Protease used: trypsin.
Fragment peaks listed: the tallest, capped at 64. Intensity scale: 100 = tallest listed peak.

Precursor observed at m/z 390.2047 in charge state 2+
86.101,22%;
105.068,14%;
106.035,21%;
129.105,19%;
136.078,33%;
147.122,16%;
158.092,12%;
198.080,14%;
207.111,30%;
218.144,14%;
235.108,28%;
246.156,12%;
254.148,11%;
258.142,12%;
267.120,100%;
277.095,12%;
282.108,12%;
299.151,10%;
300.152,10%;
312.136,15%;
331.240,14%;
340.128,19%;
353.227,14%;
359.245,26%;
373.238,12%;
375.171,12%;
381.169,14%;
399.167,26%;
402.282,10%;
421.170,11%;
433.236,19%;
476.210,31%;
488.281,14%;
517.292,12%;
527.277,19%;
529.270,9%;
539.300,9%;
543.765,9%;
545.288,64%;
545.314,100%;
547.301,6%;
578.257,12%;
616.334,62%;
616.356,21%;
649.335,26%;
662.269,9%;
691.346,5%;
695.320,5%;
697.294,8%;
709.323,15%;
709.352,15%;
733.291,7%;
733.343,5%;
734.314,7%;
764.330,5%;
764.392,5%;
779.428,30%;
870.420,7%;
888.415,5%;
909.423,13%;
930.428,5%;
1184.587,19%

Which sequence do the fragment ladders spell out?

The precursor at m/z 390.2047 with charge 2+ has a neutral mass of 778.395 Da.

y series, reading in from the C-terminus, initial value water plus a proton (19.018):
y2 246.156: +227.138 = possibly A + R, or L/I + N, or Q + V
y3 359.245: +113.089 = L/I
y4 488.281: +129.036 = E
y5 545.314: +57.033 = G
y6 616.334: +71.020 = A
Gap between the last y ion and the whole peptide (MH+): 163.07 = Y

b series from the N-terminal end, starting value H+ (1.007):
b2 235.108: +234.101 = possibly A + Y, or F + S, or H + P
b(n) 421.170: +186.062 = possibly W, or A + D, or E + G
Gap from the last b ion to MH+ - H2O: 340.22 = a gap, not read here

The steps fix YAGEL{227.138}, where a mass stands for residues that they leave open. L = Leu or Ile.

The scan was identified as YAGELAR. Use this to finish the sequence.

227.138: AR, 227.138 by calculation
The peptide's calculated mass is 778.397 Da.

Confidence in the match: almost certain, 98%
Interpreted peaks: y5 at 545.31, y6 at 616.33, imm Y at 136.08, a2 at 207.11, b2 at 235.11, y3 at 359.25, y4 at 488.28, y2 at 246.16, y1-17 at 158.09, b4 at 421.17